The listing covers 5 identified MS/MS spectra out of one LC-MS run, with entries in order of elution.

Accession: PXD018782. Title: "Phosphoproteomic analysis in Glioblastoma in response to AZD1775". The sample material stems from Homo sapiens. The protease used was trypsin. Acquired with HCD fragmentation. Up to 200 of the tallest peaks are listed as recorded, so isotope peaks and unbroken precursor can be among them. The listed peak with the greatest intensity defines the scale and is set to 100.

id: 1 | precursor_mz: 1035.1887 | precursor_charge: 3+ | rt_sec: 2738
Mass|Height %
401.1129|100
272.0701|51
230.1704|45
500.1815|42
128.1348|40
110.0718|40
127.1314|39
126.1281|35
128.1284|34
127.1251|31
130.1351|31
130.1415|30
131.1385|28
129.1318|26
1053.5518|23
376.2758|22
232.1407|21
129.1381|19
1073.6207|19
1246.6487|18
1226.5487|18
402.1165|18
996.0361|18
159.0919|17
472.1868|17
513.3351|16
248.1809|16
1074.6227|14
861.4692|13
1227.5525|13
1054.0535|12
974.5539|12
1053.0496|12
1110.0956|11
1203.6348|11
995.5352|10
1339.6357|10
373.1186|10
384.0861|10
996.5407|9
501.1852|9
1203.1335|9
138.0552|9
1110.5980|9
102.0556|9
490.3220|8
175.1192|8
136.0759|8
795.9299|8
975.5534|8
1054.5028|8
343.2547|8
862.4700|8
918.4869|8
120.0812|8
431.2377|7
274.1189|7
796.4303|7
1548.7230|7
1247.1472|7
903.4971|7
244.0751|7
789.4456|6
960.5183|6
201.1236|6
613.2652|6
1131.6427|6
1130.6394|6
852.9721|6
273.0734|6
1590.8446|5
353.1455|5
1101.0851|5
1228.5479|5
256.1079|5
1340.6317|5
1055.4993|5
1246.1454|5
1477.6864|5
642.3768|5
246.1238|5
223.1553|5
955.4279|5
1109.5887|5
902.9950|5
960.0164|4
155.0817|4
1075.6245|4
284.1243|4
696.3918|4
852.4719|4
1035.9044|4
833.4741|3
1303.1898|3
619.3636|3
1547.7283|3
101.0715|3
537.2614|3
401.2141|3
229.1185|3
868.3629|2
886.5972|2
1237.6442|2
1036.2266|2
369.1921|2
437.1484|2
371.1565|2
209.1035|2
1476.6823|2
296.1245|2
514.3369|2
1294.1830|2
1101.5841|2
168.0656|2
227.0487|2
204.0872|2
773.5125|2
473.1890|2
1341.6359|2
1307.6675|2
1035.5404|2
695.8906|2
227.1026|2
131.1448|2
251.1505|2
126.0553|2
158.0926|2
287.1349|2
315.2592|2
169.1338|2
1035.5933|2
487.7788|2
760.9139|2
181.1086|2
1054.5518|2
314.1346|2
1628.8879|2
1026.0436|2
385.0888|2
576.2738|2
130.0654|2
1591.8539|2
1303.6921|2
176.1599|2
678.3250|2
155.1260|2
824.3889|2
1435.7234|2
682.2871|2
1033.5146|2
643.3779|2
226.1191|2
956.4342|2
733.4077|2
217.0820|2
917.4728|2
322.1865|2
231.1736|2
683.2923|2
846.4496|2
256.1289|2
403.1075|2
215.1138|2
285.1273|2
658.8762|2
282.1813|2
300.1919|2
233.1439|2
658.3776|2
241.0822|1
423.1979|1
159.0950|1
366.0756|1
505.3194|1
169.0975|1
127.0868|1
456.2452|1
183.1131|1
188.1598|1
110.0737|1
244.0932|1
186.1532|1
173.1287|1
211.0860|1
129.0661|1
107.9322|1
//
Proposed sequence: [TMT6plex]-LFENQLVGPESIAHIGDVMFTGTADGR, high, 90%
Modified residues: a TMT 6/10/11-plex tag on the N-terminus; Chemical formula: C134[13C]4H216N35[15N]O43S; Error: -6.6 ppm; Bonds covered: 18 of 26; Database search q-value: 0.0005
Identified fragments: 101.07 [imm Q] | 102.06 [imm E] | 110.07 [imm H] | 120.08 [imm F] | 126.13 [reporter ion] | 127.13 [reporter ion] | 127.13 [reporter ion] | 128.13 [reporter ion] | 128.13 [reporter ion] | 129.13 [reporter ion] | 129.14 [reporter ion] | 130.14 [reporter ion] | 130.14 [reporter ion] | 131.14 [reporter ion] | 131.14 [reporter ion] | 158.09 [y1-NH3] | 175.12 [y1] | 215.11 [y2-NH3] | 230.17 [whole tag] | 231.17 [whole tag isotope] | 232.14 [y2] | 233.14 [y2 isotope] | 244.09 [int ADG] | 284.12 [int GPE] | 285.13 [int GPE isotope] | 296.12 [int PES-H2O] | 314.13 [int PES] | 315.26 [a1] | 322.19 [int IAH] | 343.25 [b1] | 371.16 [int GPES] | 423.20 [int HIGD] | 490.32 [b2] | 576.27 [y6] | 619.36 [b3] | 733.41 [b4] | 824.39 [y8] | 833.47 [a5] | 861.47 [b5] | 862.47 [b5 isotope] | 955.43 [y9] | 956.43 [y9 isotope] | 974.55 [b6] | 975.55 [b6 isotope] | 1054.50 [y10] | 1055.50 [y10 isotope] | 1073.62 [b7] | 1074.62 [b7 isotope] | 1075.62 [b7 2nd isotope] | 1130.64 [b8] | 1131.64 [b8 isotope] | 1226.55 [y12] | 1227.55 [y12 isotope] | 1228.55 [y12 2nd isotope] | 1339.64 [y13] | 1340.63 [y13 isotope] | 1341.64 [y13 2nd isotope] | 1476.68 [y14] | 1547.73 [y15]

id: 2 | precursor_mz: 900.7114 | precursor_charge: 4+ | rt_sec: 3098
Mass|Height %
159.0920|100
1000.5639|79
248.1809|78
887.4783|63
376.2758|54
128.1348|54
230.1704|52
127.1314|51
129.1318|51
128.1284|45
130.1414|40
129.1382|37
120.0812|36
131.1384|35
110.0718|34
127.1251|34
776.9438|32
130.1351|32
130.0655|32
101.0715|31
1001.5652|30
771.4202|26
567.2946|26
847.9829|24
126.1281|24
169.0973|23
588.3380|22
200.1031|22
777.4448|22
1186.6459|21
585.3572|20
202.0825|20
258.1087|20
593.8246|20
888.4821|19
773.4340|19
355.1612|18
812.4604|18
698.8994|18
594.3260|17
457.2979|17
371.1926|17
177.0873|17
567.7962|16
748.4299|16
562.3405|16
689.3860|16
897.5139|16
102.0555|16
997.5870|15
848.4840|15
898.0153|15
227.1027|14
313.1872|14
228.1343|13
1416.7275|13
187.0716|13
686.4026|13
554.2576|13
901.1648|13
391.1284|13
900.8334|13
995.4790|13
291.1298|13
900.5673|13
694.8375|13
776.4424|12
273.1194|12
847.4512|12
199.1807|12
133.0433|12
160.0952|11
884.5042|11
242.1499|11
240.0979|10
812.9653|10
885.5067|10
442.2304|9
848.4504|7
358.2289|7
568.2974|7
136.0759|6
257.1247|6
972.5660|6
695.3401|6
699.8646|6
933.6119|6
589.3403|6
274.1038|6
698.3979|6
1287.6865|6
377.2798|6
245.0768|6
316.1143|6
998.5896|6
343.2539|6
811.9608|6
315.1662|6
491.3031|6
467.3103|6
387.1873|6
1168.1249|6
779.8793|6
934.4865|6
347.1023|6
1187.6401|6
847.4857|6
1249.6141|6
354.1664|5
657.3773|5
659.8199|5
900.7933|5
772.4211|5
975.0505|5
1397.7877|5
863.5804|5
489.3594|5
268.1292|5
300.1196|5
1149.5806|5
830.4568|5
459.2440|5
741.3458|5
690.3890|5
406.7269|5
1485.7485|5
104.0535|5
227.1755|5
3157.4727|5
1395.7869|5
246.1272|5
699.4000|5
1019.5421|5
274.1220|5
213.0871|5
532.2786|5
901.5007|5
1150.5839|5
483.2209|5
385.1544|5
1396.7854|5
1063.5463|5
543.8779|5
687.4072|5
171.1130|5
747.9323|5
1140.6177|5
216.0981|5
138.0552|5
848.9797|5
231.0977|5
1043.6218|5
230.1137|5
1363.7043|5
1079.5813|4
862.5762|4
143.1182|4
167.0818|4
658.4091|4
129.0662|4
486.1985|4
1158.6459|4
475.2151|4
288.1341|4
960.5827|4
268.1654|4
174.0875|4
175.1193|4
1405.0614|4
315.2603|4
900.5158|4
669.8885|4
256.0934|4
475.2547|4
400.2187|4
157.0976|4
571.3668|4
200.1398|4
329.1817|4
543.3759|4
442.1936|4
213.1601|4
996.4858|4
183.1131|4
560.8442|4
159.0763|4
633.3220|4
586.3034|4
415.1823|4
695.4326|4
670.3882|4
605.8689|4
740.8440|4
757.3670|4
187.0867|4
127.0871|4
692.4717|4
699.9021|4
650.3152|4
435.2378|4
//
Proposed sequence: [TMT6plex]-QVQTSGGLWTEC[Carbamidomethyl]IAQLSPEQQAAIQELLNSA, high, 90%
Modified residues: a TMT 6/10/11-plex tag on the N-terminus and carbamidomethylation on C12; Chemical formula: C152[13C]4H252N41[15N]O53S; Error: +0.7 ppm; Bonds covered: 13 of 30; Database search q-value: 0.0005
Identified fragments: 101.07 [imm Q] | 102.06 [imm E] | 126.13 [reporter ion] | 127.13 [reporter ion] | 127.13 [reporter ion] | 128.13 [reporter ion] | 128.13 [reporter ion] | 129.13 [reporter ion] | 129.14 [reporter ion] | 130.14 [reporter ion] | 130.14 [reporter ion] | 131.14 [reporter ion] | 133.04 [imm C(cam)] | 159.08 [y2-H2O] | 159.09 [imm W] | 160.10 [imm W isotope] | 177.09 [y2] | 202.08 [int SGG] | 228.13 [int GGL] | 230.17 [whole tag] | 273.12 [y3-H2O] | 274.10 [y3-NH3] | 274.12 [y3-H2O isotope] | 291.13 [y3] | 313.19 [int IAQ] | 315.17 [int LNS] | 329.18 [int VQT] | 355.16 [int PEQ] | 358.23 [b1] | 371.19 [int IQE] | 387.19 [y4-NH3] | 391.13 [int TEC[Carbamidomethyl]] | 400.22 [int AQLS] | 442.19 [int SPEQ] | 442.23 [int AIQE] | 457.30 [b2] | 483.22 [int PEQQ] | 554.26 [int PEQQA] | 585.36 [b3] | 658.41 [a4] | 686.40 [b4] | 687.41 [b4 isotope] | 757.37 [y7-NH3] | 773.43 [b5] | 830.46 [b6] | 887.48 [b7] | 888.48 [b7 isotope] | 972.57 [a8] | 1000.56 [b8] | 1001.57 [b8 isotope] | 1158.65 [a9] | 1186.65 [b9] | 1187.64 [b9 isotope] | 1287.69 [b10] | 1416.73 [b11]

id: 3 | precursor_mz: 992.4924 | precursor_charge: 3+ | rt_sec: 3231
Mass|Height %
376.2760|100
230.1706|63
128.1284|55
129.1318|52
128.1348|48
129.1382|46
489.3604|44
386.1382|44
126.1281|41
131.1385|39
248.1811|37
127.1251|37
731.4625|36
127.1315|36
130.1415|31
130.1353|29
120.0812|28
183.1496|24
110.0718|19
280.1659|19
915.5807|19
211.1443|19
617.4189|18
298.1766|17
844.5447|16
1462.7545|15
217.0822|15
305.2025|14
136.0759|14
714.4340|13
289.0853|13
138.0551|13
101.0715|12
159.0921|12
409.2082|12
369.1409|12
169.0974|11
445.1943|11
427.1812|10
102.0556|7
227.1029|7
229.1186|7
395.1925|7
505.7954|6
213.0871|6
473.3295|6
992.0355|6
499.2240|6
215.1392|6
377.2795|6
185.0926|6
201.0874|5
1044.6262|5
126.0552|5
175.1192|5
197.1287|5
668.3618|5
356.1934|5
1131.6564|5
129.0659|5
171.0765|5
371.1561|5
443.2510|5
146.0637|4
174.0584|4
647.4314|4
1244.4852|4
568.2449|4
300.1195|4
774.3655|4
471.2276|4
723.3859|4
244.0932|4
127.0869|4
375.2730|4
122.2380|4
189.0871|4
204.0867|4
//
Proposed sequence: [Acetyl]-MDPLSELQDDLTLDDTSEALNQLK[TMT6plex], very high, 99%
Modified residues: acetylation on the N-terminus and a TMT 6/10/11-plex tag on K24; Chemical formula: C123[13C]4H208N29[15N]O49S; Error: +0.7 ppm; Bonds covered: 13 of 23; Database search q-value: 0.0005
Identified fragments: 101.07 [imm Q] | 102.06 [imm E] | 126.13 [reporter ion] | 127.13 [reporter ion] | 127.13 [reporter ion] | 128.13 [reporter ion] | 128.13 [reporter ion] | 129.13 [reporter ion] | 129.14 [reporter ion] | 130.14 [reporter ion] | 130.14 [reporter ion] | 131.14 [reporter ion] | 146.06 [a1] | 171.08 [int TS-H2O] | 174.06 [b1] | 183.15 [int PL-CO] | 185.09 [int DP-CO] | 189.09 [int TS] | 197.13 [int LT-H2O] | 201.09 [int EA] | 211.14 [int PL] | 213.09 [int DP] | 215.14 [int LT] | 217.08 [int SE] | 229.12 [int DL] | 230.17 [whole tag] | 244.09 [int QD] | 280.17 [int PLS-H2O] | 289.09 [b2] | 298.18 [int PLS] | 356.19 [int LNQ] | 376.28 [y1] | 377.28 [y1 isotope] | 386.14 [b3] | 443.25 [int LSEL] | 445.19 [int DDLT] | 471.23 [a4] | 489.36 [y2] | 499.22 [b4] | 568.24 [b5-H2O] | 617.42 [y3] | 668.36 [int PLSELQ] | 714.43 [y4-NH3] | 731.46 [y4] | 844.54 [y5] | 915.58 [y6] | 1044.63 [y7] | 1131.66 [y8] | 1462.75 [y11]

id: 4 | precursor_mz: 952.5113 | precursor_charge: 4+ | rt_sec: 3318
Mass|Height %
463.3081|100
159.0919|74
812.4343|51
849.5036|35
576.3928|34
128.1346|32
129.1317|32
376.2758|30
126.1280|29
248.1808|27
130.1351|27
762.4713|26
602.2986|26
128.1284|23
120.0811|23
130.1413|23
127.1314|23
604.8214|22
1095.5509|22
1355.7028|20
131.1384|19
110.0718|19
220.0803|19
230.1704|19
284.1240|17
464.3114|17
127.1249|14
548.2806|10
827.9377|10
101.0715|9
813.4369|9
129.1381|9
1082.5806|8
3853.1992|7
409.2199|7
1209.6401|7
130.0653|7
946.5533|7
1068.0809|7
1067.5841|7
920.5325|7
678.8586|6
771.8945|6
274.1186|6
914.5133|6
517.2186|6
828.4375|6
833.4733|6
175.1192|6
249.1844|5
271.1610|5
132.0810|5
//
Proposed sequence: [TMT6plex]-GGEEPLPEGLFWLLVTGHIPTEEQVSWLSK[TMT6plex], high, 90%
Modified residues: a TMT 6/10/11-plex tag on the N-terminus and a TMT 6/10/11-plex tag on K30; Chemical formula: C172[13C]8H274N38[15N]2O50; Error: -4.6 ppm; Bonds covered: 9 of 29; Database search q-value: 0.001
Identified fragments: 101.07 [imm Q] | 110.07 [imm H] | 120.08 [imm F] | 126.13 [reporter ion] | 127.12 [reporter ion] | 127.13 [reporter ion] | 128.13 [reporter ion] | 128.13 [reporter ion] | 129.13 [reporter ion] | 129.14 [reporter ion] | 130.14 [reporter ion] | 130.14 [reporter ion] | 131.14 [reporter ion] | 159.09 [imm W] | 230.17 [whole tag] | 274.12 [int SW] | 284.12 [int PEG] | 376.28 [y1] | 409.22 [int TGHI] | 463.31 [y2] | 464.31 [y2 isotope] | 576.39 [y3] | 602.30 [b4] | 762.47 [y4] | 812.43 [b6] | 813.44 [b6 isotope] | 849.50 [y5] | 1095.55 [b9] | 1355.70 [b11]

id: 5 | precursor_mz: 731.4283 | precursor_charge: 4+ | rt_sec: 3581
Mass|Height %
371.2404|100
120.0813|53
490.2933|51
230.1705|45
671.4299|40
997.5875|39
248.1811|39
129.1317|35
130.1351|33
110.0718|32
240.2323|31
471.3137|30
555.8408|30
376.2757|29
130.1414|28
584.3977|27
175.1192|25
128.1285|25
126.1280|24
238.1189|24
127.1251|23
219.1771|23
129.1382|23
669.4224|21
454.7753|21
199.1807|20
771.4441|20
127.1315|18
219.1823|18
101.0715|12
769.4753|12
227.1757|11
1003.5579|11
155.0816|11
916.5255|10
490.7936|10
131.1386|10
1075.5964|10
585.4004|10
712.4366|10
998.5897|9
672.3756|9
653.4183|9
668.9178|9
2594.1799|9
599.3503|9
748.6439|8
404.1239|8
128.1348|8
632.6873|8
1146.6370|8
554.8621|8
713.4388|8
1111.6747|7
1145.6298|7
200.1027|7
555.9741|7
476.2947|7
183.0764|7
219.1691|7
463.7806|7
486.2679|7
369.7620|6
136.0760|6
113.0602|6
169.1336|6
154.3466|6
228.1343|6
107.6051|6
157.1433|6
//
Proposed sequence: [TMT6plex]-QLLSPGTALILLEAQAASGFLLDPVR, high, 90%
Modified residues: a TMT 6/10/11-plex tag on the N-terminus; Chemical formula: C131[13C]4H225N32[15N]O38; Error: +1.6 ppm; Bonds covered: 12 of 25; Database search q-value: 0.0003
Identified fragments: 101.07 [imm Q] | 120.08 [imm F] | 126.13 [reporter ion] | 127.13 [reporter ion] | 127.13 [reporter ion] | 128.13 [reporter ion] | 128.13 [reporter ion] | 129.13 [reporter ion] | 129.14 [reporter ion] | 130.14 [reporter ion] | 130.14 [reporter ion] | 131.14 [reporter ion] | 175.12 [y1] | 230.17 [whole tag] | 371.24 [y3] | 471.31 [b2] | 486.27 [y4] | 584.40 [b3] | 585.40 [b3 isotope] | 599.35 [y5] | 653.42 [b4-H2O] | 671.43 [b4] | 712.44 [y6] | 713.44 [y6 isotope] | 916.53 [y8] | 997.59 [b8] | 998.59 [b8 isotope] | 1003.56 [y9] | 1145.63 [y11] | 1146.64 [y11 isotope]